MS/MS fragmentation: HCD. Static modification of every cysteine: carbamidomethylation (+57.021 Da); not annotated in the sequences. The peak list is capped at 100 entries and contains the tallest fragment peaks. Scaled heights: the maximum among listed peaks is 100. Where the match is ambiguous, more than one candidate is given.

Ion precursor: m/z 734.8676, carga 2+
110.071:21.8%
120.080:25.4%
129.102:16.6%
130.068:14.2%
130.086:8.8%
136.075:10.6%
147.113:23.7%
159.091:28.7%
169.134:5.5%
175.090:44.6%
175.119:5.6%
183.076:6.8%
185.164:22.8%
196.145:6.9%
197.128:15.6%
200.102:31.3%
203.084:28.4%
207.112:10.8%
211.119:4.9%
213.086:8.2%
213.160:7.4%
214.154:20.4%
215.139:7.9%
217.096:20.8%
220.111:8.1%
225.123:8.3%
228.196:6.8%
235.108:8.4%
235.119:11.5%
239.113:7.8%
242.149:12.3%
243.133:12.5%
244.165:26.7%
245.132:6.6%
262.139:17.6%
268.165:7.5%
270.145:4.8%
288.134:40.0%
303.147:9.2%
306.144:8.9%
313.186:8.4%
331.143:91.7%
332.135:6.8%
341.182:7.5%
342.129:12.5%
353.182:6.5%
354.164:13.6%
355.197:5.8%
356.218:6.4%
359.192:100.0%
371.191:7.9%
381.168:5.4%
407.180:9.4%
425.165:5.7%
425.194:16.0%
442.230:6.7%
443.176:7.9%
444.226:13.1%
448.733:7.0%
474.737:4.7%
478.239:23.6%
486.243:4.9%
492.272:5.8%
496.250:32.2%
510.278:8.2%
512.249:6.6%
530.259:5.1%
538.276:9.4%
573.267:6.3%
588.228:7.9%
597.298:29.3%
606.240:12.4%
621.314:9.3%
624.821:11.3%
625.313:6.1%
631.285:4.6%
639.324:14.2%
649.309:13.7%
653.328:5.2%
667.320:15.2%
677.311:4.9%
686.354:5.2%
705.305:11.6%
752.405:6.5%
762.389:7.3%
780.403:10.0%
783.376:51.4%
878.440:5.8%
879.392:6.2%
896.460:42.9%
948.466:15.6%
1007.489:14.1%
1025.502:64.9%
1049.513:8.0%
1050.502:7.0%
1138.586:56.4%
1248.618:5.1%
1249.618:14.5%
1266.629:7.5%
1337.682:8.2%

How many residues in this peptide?
12 residues in total.

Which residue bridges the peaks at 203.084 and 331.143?
Observed 128.059, residue mass 128.059, matched to glutamine (Q).

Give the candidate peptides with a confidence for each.
MAQIELWTHPDK 99%

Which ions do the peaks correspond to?
immonium H 110.071
y1-H2O 129.102
y1-NH3 130.086
y1 147.113
immonium W 159.091
a2 175.090
int. AQ 200.102
b2 203.084
int. TH-CO 211.119
int. PD 213.086
int. QI-CO 214.154
int. IE-CO 215.139
int. IE-H2O 225.123
int. HP 235.119
int. TH 239.113
int. QI 242.149
int. IE 243.133
y2 262.139
int. WT 288.134
a3 303.147
int. AQI 313.186
b3 331.143
y3-H2O 341.182
int. QIE-H2O 353.182
int. IEL 356.218
y3 359.192
int. QIE 371.191
int. WTH-H2O 407.180
int. WTH 425.194
int. AQIE 442.230
b4 444.226
y7++ 448.733
y4-H2O 478.239
y4 496.250
int. ELWT 530.259
int. LWTH 538.276
b5 573.267
y5 597.298
y10-H2O++ 624.821
y10-NH3++ 625.313
b6 686.354
y6 783.376
y7 896.460
y8-H2O 1007.489
y8 1025.502
y9 1138.586
y10-NH3 1249.618
y11 1337.682

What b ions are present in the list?
b2, b3, b4, b5 and b6.

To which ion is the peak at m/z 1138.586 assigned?
That peak, m/z 1138.586, is y9: the last 9 residues (IELWTHPDK), charge 1+.